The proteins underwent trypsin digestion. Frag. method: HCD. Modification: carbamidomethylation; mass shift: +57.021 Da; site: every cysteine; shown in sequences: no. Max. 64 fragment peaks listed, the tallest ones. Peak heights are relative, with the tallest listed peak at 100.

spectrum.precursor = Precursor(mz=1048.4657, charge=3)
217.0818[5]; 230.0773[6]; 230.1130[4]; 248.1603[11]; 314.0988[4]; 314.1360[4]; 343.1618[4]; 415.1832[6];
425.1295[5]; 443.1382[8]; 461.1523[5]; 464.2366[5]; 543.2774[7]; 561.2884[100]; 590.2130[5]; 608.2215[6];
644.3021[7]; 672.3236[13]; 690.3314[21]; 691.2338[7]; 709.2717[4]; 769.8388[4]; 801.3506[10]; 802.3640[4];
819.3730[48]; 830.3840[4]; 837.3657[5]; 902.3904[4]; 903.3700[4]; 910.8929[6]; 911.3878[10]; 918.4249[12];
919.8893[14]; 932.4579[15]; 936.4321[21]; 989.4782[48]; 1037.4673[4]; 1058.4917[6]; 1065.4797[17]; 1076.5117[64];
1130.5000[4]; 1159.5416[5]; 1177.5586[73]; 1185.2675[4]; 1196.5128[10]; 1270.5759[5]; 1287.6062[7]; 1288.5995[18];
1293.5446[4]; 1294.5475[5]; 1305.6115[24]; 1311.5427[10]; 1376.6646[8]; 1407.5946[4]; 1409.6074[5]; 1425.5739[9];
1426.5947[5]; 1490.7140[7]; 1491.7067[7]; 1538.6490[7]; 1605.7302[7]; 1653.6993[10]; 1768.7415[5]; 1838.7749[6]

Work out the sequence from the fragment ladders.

A neutral mass of 3142.375 Da follows from the precursor at m/z 1048.4657 with charge 3+.

The y series is read from the C-terminus and starts from water plus a proton (19.018):
y2 248.1603: +229.1425 = a gap that could be K + T
y4 464.2366: +216.0763 = a gap that could be D + T, or E + S
y5 561.2884: +97.0518 = P
y6 690.3314: +129.0430 = E
y7 819.3730: +129.0416 = E
y8 932.4579: +113.0849 = L/I
y9 989.4782: +57.0203 = G
y10 1076.5117: +87.0335 = S
y11 1177.5586: +101.0469 = T
y12 1305.6115: +128.0529 = Q
y13 1376.6646: +71.0531 = A
y14 1490.7140: +114.0494 = N
y15 1605.7302: +115.0162 = D
Remaining mass between the last y ion and MH+: 1537.65 = an unread stretch

b-ion series, N-terminus onward, starting at 1.007 (a proton):
b? 461.1523: +460.1450 = an unread stretch
b? 608.2215: +147.0692 = F
b? 709.2717: +101.0502 = T
b? 837.3657: +128.0940 = K
b? 936.4321: +99.0664 = V
b? 1065.4797: +129.0476 = E
b? 1196.5128: +131.0331 = M
b? 1311.5427: +115.0299 = D
b? 1425.5739: +114.0312 = N
b? 1653.6993: +228.1254 = a gap that could be D + L/I, or E + V
b? 1838.7749: +185.0756 = a gap that could be A + N, or G + Q

b 1425.5739 plus y 1605.7302 differs from the neutral mass plus two protons by 113.09 = L/I

So far the sequence reads <460.1450>FTKVEMDNLDNAQTSGLEEP<216.0763><229.1425>, with masses in place of the unread parts. Leu and Ile weigh the same, so both are written L.

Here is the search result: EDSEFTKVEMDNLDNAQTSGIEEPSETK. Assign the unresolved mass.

460.1450: EDSE, 460.144 by calculation
216.0763: SE, 216.075 by calculation
229.1425: TK, 229.143 by calculation
Total: 3142.377 Da calculated, 3142.375 Da from the precursor.

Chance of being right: 99%
Matched peaks: a2 at 217.0818; int. DN at 230.0773; int. QT at 230.1130; y2 at 248.1603; b3-18 at 314.0988; int. EPS at 314.1360; int. DNL at 343.1618; int. PSET at 415.1832; b4-18 at 443.1382; b4 at 461.1523; y4 at 464.2366; y5-18 at 543.2774; y5 at 561.2884; b5-18 at 590.2130; b5 at 608.2215; y12-18^2 at 644.3021; y6-18 at 672.3236; y6 at 690.3314; b6 at 709.2717; b13^2 at 769.8388; y7 at 819.3730; b7 at 837.3657; b16-18^2 at 910.8929; b16-17^2 at 911.3878; b8-18 at 918.4249; b16^2 at 919.8893; y8 at 932.4579; b8 at 936.4321; y9 at 989.4782; y10-18 at 1058.4917; b9 at 1065.4797; y10 at 1076.5117; y11-18 at 1159.5416; y11 at 1177.5586; b10 at 1196.5128; y12-18 at 1287.6062; y12-17 at 1288.5995; b11-18 at 1293.5446; b11-18 M+1 at 1294.5475; y12 at 1305.6115; b11 at 1311.5427; y13 at 1376.6646; b12 at 1425.5739; y14 at 1490.7140; y14 M+1 at 1491.7067; y15 at 1605.7302; b14 at 1653.6993; b16 at 1838.7749